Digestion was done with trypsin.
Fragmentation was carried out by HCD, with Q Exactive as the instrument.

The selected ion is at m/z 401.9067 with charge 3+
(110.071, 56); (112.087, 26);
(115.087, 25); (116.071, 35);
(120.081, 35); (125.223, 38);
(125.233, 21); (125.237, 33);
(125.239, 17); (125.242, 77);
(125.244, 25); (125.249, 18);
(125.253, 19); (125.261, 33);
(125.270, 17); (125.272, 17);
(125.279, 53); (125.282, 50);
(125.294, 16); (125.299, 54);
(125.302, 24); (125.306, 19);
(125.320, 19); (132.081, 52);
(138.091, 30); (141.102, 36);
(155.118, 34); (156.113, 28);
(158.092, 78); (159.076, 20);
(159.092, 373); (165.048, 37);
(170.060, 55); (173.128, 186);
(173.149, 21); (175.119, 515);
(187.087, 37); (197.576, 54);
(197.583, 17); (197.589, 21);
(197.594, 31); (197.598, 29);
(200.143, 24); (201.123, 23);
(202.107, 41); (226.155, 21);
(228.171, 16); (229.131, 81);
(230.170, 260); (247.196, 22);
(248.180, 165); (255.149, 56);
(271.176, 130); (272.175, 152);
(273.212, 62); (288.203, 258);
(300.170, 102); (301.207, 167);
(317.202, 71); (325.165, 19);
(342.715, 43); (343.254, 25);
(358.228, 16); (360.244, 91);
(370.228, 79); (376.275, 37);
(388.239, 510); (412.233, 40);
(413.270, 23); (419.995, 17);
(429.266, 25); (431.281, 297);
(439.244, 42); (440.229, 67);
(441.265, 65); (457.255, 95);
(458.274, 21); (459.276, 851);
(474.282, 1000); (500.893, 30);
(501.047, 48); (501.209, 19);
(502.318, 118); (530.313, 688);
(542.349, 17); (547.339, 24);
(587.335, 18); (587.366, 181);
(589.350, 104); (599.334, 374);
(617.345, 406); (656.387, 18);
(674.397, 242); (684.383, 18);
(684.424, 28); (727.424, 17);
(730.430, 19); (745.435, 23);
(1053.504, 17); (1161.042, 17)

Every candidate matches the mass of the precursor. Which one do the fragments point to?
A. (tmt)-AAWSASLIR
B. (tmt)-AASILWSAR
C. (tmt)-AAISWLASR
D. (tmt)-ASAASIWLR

D ((tmt)-ASAASIWLR). Tally of matched b and y ions: 3 for A, 4 for B, 2 for C and 12 for D.

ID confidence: 0.99
Fragment annotation: 112.09 imm(R-NH3); 158.09 y1-NH3; 159.08 internal-SA; 159.09 imm(W); 173.13 internal-SI-CO; 175.12 y1; 201.12 internal-SI; 229.13 y3-NH3^2+; 230.17 intact tag; 271.18 y2-NH3; 272.18 internal-IW-CO; 273.21 a1; 288.20 y2; 300.17 internal-IW; 301.21 b1; 360.24 a2; 370.23 b2-H2O; 388.24 b2; 431.28 a3; 441.27 b3-H2O; 457.26 y3-NH3; 459.28 b3; 474.28 y3; 502.32 a4; 530.31 b4; 587.37 y4; 589.35 a5; 599.33 b5-H2O; 617.35 b5; 656.39 y5-H2O; 674.40 y5; 727.42 y6-H2O; 730.43 b6; 745.44 y6